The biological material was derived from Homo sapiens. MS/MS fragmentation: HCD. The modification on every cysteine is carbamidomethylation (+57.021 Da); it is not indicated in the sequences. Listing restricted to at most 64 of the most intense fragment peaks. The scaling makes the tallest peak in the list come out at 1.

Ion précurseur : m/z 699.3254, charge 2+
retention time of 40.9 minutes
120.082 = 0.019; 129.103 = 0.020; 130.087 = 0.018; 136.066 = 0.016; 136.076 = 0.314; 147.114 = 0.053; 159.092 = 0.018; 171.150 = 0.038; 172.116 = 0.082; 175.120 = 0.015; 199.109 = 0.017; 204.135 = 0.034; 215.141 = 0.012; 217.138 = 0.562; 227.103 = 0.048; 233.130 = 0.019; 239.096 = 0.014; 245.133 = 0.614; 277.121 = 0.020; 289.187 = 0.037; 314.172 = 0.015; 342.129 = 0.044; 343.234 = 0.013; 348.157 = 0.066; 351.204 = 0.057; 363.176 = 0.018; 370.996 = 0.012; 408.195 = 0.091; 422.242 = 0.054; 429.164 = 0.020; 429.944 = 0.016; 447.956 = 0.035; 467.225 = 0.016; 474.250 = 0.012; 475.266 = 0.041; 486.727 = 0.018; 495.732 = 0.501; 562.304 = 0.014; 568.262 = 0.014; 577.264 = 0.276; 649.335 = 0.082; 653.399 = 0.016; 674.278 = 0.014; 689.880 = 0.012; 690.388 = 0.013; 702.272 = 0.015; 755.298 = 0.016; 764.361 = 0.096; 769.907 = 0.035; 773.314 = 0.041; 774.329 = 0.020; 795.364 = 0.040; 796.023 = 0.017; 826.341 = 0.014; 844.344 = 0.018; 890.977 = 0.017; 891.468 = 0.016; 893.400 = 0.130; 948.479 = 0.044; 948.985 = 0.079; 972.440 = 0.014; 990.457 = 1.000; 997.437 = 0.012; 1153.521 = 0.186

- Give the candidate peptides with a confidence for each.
  MLYPEDSSWAAK, probability 99%

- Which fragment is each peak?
  129.103 y1-H2O; 130.087 y1-NH3; 136.076 imm. Y; 147.114 y1; 159.092 imm. W; 199.109 PE-CO internal; 217.138 a2; 227.103 PE internal; 245.133 b2; 289.187 y3; 342.129 PED internal; 408.195 b3; 429.164 PEDS internal; 475.266 y4; 486.727 y9-H2O^2; 495.732 y9^2; 562.304 y5; 568.262 y10-H2O^2; 577.264 y10^2; 649.335 y6; 702.272 PEDSSW internal; 764.361 y7; 893.400 y8; 972.440 y9-H2O; 990.457 y9; 1153.521 y10

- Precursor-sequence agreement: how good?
  The calculated value is m/z 699.3239, and the resulting error is +2.1 ppm.